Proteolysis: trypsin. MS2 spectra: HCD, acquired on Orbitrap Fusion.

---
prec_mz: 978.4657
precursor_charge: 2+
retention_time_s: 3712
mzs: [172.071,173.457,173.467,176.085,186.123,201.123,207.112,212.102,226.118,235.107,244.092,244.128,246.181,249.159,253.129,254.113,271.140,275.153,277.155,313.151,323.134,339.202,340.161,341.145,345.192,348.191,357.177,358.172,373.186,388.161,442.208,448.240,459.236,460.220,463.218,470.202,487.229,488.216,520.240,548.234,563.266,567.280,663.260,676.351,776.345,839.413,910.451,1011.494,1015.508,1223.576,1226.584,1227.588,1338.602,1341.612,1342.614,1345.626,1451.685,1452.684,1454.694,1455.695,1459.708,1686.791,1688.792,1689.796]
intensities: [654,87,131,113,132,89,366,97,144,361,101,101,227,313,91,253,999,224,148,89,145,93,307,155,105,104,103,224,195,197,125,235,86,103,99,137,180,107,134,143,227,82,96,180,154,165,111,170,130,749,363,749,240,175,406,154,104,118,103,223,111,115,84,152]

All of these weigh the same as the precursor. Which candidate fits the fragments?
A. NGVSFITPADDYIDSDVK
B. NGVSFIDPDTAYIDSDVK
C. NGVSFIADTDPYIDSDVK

Option B.

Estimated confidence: 0.99
Peak identities: 172.071 b2, 207.112 internal SF-CO, 226.118 internal GVS-H2O, 235.107 internal SF, 244.128 internal GVS, 246.181 y2, 249.159 internal YI-CO, 253.129 b3-H2O, 254.113 b3-NH3, 271.140 b3, 277.155 internal YI, 340.161 b4-H2O, 341.145 b4-NH3, 348.191 internal SFI, 358.172 b4, 448.240 y4, 463.218 internal SFID, 487.229 b5-H2O, 488.216 b5-NH3, 548.234 internal PDTAY, 563.266 y5, 676.351 y6, 839.413 y7, 910.451 y8, 1011.494 y9, 1223.576 y11, 1338.602 y12, 1451.685 y13, 1452.684 y13 M+1